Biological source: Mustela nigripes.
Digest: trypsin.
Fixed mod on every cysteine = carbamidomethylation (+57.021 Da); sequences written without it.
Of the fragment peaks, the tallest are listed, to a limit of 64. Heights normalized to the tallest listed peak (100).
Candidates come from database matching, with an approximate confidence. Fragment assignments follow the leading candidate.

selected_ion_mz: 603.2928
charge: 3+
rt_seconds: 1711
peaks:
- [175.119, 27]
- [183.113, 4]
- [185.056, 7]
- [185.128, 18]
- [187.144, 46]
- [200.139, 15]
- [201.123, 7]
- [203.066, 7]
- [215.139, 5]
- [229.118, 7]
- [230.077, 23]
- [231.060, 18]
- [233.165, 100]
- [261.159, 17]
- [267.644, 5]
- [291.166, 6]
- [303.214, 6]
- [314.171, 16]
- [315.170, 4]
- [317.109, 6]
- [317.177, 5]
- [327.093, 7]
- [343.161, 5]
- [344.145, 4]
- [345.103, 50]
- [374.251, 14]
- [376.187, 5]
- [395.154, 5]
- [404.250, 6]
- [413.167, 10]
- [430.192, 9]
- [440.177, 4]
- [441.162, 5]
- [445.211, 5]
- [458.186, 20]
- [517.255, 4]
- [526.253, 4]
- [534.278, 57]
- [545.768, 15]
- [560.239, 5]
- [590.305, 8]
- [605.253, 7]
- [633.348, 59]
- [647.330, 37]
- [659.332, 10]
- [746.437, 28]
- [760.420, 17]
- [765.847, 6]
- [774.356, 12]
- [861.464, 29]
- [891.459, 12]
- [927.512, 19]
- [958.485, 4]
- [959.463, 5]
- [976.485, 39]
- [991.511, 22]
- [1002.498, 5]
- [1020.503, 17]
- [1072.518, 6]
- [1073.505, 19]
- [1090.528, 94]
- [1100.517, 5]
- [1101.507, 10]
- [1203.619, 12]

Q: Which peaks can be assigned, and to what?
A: {"y1": 175.119, "y2": 303.214, "y3": 374.251, "y4": 534.278, "y4^2": 267.644, "y5": 633.348, "y5^2": 317.177, "y6": 746.437, "y7": 861.464, "y8": 976.485, "y9": 1090.528, "y9^2": 545.768, "y10": 1203.619, "y11^2": 659.332, "y13^2": 774.356, "b2": 261.159, "b3": 376.187, "b5": 605.253, "y4-NH3": 517.255, "y8-H2O": 958.485, "y8-NH3": 959.463, "y9-H2O": 1072.518, "y9-NH3": 1073.505, "y13-NH3^2": 765.847, "a2": 233.165, "internal AK": 200.139, "internal LD-CO": 201.123, "internal DD-CO": 203.066, "internal LD": 229.118, "internal DN": 230.077, "internal DD": 231.060, "internal DNI": 343.161, "internal LDD": 344.145, "internal DDN": 345.103, "internal LDDN": 458.186}

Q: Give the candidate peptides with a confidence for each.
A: FLDDNINDDIVCAKR
Chance of being right: 99%
Also possible: n/a